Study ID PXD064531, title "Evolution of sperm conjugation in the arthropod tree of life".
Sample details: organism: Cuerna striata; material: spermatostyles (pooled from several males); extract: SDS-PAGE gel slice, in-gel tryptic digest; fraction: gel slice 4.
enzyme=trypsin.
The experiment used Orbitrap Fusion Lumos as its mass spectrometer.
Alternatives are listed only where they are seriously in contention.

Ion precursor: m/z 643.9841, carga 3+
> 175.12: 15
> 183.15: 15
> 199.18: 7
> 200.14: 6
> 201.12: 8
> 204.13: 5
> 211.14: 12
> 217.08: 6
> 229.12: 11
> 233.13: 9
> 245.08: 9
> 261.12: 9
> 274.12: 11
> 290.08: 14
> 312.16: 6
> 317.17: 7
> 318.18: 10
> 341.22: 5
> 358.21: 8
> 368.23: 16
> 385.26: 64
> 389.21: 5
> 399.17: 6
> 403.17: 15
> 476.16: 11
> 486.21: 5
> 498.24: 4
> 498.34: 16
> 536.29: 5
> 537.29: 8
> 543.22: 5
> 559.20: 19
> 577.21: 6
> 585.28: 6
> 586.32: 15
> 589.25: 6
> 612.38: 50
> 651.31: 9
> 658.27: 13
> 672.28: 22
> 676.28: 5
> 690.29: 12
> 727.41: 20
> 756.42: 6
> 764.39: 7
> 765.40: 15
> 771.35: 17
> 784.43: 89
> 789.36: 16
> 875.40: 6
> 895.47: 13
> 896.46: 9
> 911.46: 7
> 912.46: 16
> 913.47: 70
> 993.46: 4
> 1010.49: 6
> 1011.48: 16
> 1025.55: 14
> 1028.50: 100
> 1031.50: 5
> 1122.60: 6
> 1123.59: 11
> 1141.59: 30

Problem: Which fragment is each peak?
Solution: [(1028.50, "y9"), (784.43, "y7"), (913.47, "y8"), (385.26, "y3"), (612.38, "y5"), (1141.59, "y10"), (672.28, "b5-H2O"), (727.41, "y6"), (771.35, "b6-H2O"), (498.34, "y4"), (789.36, "b6"), (368.23, "y3-NH3"), (1011.48, "y9-NH3"), (403.17, "b3"), (175.12, "y1"), (183.15, "LP-CO internal"), (290.08, "C[Carbamidomethyl]E internal"), (895.47, "y8-H2O"), (211.14, "LP internal"), (690.29, "b5"), (274.12, "b2"), (476.16, "C[Carbamidomethyl]EW internal"), (229.12, "LD internal"), (245.08, "DE internal"), (896.46, "y8-NH3"), (201.12, "TV internal"), (764.39, "y13^2"), (1010.49, "y9-H2O"), (217.08, "DE-CO internal"), (577.21, "C[Carbamidomethyl]EWT internal"), (589.25, "b4")]

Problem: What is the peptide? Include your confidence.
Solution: IC[Carbamidomethyl]EWTVLDEGDNLPIR, very high